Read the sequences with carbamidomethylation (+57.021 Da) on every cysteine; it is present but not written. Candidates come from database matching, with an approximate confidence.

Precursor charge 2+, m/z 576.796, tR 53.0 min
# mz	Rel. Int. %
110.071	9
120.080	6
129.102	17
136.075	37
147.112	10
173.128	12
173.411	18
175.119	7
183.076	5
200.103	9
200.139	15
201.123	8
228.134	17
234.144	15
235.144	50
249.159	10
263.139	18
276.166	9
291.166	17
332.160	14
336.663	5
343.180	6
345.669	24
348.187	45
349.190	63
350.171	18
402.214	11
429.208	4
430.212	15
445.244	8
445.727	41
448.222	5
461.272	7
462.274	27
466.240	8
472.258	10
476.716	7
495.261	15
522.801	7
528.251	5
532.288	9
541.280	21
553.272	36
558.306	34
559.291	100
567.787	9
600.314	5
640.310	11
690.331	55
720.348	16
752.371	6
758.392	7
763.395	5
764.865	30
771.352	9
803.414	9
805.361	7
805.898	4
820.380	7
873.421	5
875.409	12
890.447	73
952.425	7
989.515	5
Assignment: YVSIHSSGFR (99%)
Modified residues: none
Formula: C52H77N15O15
Intensity explained: 44%
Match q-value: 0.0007
Measured neutral mass: 1151.577 Da
Specificity: one end was not made by the enzyme
Ion assignments:
y1 175.12
y4 466.24
y5 553.27
y6 690.33
y6++ 345.67
y7 803.41
y7++ 402.21
y8 890.45
y8++ 445.73
y9 989.52
y9++ 495.26
b2 263.14
b3 350.17
b5 600.31
y6-H2O++ 336.66
y8-NH3 873.42
b3-H2O 332.16
b4-H2O 445.24
a2 235.14
precursor-H2O++ 567.79
SI-CO internal 173.13
SI internal 201.12
immonium H 110.07
immonium F 120.08
immonium Y 136.08

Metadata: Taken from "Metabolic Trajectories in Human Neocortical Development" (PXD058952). Organism: Homo sapiens. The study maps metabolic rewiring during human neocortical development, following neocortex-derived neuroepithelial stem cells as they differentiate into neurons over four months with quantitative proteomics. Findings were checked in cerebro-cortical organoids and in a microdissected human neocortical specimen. The proteins underwent trypsin digestion. Note that the data were acquired on Orbitrap Fusion with HCD fragmentation.